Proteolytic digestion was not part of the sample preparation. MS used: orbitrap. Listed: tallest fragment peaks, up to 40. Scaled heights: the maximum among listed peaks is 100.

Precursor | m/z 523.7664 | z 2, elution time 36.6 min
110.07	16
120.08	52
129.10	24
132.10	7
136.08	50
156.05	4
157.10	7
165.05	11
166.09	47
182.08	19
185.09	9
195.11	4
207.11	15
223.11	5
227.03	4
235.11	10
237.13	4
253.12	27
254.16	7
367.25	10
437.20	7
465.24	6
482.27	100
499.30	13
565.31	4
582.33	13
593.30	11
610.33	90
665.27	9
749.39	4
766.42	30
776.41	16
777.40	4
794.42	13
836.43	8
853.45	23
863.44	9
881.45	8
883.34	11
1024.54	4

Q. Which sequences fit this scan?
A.
  RPLDQPSSF: 0.99

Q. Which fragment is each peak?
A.
  482.27 b4
  610.33 b5
  120.08 imm(F)
  166.09 y1
  766.42 a7
  253.12 y2
  853.45 a8
  776.41 b7-H2O
  582.33 a5
  794.42 b7
  593.30 b5-NH3
  367.25 b3
  235.11 y2-H2O
  863.44 b8-H2O
  185.09 internal PS
  881.45 b8
  157.10 internal PS-CO
  254.16 b2
  437.20 y4
  465.24 b4-NH3
  777.40 b7-NH3
  237.13 b2-NH3

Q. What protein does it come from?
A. Cullin-associated NEDD8-dissociated protein 1 (CAND1, Q86VP6), residues 551 to 559.